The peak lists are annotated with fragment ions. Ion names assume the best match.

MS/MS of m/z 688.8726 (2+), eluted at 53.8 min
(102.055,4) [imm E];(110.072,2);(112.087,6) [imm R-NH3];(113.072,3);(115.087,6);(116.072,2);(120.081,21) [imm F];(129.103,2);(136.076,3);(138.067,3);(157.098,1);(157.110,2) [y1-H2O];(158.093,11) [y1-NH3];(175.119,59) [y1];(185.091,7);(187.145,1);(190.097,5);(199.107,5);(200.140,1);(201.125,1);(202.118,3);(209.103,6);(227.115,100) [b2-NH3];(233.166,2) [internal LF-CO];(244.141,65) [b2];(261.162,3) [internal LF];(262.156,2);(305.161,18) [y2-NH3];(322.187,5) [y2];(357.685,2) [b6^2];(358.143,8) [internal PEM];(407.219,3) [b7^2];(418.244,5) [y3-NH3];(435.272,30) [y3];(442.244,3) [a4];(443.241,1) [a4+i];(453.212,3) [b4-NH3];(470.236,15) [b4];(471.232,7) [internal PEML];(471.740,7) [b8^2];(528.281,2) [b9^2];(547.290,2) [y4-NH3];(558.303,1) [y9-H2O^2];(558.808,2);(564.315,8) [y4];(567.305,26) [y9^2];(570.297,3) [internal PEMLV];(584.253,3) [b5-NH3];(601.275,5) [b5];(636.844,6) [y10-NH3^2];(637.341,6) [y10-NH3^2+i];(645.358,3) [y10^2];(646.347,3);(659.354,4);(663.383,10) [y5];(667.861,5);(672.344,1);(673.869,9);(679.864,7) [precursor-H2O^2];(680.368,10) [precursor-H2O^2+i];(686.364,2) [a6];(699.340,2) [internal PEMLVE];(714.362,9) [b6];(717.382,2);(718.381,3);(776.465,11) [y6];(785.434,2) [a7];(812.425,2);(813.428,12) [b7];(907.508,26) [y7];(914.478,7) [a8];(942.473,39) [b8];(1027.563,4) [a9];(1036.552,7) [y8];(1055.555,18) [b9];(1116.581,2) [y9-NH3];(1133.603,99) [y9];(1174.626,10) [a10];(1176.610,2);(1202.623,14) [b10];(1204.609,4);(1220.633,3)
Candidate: SRPEMLVELFR (99%)
PTMs: none
Elemental formula: C61H101N17O17S
Monoisotopic mass: 1375.7282 Da
Backbone bonds with an ion: 10 of 10
Source protein: Transcription termination/antitermination protein NusA (nusA, A0A6L9JKR9)
Location: 200-210
Measured neutral mass: 1375.731 Da
Stretches of unproven order: none

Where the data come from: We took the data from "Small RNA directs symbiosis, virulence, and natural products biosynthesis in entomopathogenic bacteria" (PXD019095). The analysed material came from Photorhabdus laumondii. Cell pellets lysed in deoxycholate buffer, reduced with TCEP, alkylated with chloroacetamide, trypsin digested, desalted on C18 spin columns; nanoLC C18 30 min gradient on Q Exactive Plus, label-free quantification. The peptides come from proteins digested with trypsin.